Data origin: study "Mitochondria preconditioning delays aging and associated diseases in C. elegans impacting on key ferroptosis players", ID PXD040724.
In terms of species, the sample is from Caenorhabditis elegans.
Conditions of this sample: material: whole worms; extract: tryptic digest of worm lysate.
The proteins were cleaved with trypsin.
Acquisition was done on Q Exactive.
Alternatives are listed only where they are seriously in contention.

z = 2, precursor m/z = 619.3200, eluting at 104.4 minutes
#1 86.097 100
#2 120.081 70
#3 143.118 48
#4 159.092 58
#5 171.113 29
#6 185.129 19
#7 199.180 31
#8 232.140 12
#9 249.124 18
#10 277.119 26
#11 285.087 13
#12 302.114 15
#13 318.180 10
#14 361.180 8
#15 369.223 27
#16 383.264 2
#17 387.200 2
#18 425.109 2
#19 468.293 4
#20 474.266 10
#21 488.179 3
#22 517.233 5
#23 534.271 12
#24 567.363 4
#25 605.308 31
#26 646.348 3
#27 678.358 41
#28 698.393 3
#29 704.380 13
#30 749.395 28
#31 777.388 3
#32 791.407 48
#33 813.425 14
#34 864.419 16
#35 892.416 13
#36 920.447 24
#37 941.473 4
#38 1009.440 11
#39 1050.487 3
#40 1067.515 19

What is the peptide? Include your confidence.
AVFESVAEVMR
Confidence: highly likely

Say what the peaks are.
- F immonium, 120.081
- a2, 143.118
- b2, 171.113
- b3, 318.180
- y7-H2O 2+, 387.200
- y4, 534.271
- y5, 605.308
- y6, 704.380
- y7, 791.407
- y8, 920.447
- y9-NH3, 1050.487
- y9, 1067.515
Likely also present: ADWDAGFIEGR [z=2] - y2 232.140, y3 361.180, y4 474.266, b4 488.179, y6 678.358, y7 749.395, y8 864.419